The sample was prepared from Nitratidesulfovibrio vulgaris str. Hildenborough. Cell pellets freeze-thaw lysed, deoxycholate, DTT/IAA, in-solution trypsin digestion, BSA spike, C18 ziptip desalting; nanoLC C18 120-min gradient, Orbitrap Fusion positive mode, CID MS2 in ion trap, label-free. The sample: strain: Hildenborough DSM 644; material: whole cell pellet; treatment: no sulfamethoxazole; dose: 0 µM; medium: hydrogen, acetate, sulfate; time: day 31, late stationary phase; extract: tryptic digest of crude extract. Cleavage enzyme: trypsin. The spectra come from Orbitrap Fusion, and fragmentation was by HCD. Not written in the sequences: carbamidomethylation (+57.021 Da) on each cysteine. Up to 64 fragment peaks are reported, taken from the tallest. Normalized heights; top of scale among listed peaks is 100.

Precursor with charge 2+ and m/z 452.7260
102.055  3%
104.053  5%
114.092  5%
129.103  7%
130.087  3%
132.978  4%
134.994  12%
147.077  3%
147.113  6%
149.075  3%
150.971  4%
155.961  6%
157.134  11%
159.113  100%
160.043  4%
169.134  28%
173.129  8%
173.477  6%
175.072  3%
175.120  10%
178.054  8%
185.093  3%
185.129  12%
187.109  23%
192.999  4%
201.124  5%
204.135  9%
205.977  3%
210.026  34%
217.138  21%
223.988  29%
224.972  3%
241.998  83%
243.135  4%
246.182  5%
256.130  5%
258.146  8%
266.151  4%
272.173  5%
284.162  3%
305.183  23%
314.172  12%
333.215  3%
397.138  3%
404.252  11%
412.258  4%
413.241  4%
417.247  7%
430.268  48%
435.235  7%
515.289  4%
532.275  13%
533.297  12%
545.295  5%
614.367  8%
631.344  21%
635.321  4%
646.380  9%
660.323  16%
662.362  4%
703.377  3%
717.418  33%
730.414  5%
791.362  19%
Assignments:
147.11: y1
246.18: y2
333.22: y3
430.27: y4
545.30: y5
660.32: y6
791.36: y7
129.10: y1-18
130.09: y1-17
412.26: y4-18
413.24: y4-17
217.14: a2
104.05: imm. M
Putative peptide: IMDDPSVK (very strong, 99%)
Modifications: none
Elemental formula: C38H65N9O14S
Theoretical neutral mass: 903.4372 Da
Intensity explained: 19%
Bonds covered: 7 of 7
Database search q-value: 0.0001
Protein's organism: Nitratidesulfovibrio vulgaris
Measured neutral mass: 903.437 Da
Probable co-eluting peptide: SVALEVTGK (2+, m/z 452.26): b2 187.11, y2 204.14, b3 258.15, y3 305.18, y4 404.25, y5 533.30, y6 646.38, y7 717.42